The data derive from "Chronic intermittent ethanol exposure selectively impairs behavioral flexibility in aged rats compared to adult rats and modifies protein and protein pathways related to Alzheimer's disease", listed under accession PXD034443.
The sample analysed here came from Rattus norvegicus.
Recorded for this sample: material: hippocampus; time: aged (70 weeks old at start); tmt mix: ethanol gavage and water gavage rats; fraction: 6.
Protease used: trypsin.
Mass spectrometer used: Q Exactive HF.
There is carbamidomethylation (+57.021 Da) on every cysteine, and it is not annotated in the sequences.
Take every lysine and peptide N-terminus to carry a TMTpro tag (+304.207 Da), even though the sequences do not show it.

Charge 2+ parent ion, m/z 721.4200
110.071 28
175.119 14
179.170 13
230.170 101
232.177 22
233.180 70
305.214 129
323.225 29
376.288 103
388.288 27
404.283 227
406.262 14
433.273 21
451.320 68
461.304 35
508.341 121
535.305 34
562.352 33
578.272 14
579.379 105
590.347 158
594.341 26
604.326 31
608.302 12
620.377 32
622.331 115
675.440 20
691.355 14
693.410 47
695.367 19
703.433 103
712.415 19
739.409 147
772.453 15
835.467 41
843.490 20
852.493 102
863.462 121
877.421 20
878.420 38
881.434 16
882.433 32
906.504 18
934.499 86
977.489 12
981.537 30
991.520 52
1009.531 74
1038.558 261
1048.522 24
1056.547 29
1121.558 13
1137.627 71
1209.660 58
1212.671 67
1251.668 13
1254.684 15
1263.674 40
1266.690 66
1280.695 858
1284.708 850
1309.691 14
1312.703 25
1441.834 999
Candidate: VGELCAGK (confidence 99%)
Molecular formula: C50[13C]14H110N12[15N]4O18S; Precursor neutral mass: 1440.825 Da
Interpreted peaks: 451.320 y1 | 508.341 y2 | 579.379 y3 | 739.409 y4 | 852.493 y5 | 981.537 y6 | 1038.558 y7 | 404.283 b1 | 461.304 b2 | 590.347 b3 | 703.433 b4 | 863.462 b5 | 934.499 b6 | 991.520 b7 | 835.467 y5-NH3 | 376.288 a1 | 562.352 a3 | 675.440 a4 | 906.504 a6 | 712.415 precursor-H2O++ | 1441.834 precursor | 305.214 tag ion